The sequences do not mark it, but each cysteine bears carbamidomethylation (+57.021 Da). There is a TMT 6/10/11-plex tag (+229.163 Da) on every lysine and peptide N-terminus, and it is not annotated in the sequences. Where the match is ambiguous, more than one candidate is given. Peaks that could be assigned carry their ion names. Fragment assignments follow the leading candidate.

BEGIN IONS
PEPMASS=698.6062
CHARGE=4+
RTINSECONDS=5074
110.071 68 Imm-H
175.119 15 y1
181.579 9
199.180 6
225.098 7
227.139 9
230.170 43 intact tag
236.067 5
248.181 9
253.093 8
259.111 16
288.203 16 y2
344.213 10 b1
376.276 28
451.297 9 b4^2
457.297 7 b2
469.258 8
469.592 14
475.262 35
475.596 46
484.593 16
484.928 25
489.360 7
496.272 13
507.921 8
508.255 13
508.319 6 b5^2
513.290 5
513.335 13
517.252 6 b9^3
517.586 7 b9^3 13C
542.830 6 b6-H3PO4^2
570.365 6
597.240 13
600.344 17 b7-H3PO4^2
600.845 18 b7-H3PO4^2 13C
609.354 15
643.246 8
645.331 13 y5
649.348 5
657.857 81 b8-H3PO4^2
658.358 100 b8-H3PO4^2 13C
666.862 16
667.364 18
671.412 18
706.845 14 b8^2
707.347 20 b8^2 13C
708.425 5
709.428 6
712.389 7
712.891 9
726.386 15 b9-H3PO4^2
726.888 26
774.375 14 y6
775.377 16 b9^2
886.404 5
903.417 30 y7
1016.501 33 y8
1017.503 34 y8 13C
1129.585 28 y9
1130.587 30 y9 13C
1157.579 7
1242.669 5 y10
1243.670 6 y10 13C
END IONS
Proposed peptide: NLSKNS(+79.97)DDHLLIEENNELR (0.98)
PTMs: phosphorylation on S6; Elemental formula: C109[13C]8H194N31[15N]2O43P; Calculated mass: 2790.3955 Da; Explained intensity: 59%; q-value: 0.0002; Protein: Trophozoite exported protein 1 (TEX1, Q6LFN2); Location: 1027-1045; Protein's organism: Plasmodium falciparum

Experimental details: The sample was sourced from Plasmodium falciparum 3D7. Recorded for this sample: strain: 3D7 DiCre PP7-HA:loxP; material: schizonts (saponin-lysed parasite pellet); medium: RPMI 1640 with Albumax II in human erythrocytes; extract: SMOAC phosphopeptide enrichment, basic reversed-phase fractionation; tmt channels: vehicle (DMSO) vs rapamycin-induced PP7 disruption, 5 each; fraction: fraction 4. The enzyme used for digestion was trypsin. The spectra come from Orbitrap Eclipse, and fragmentation was by HCD.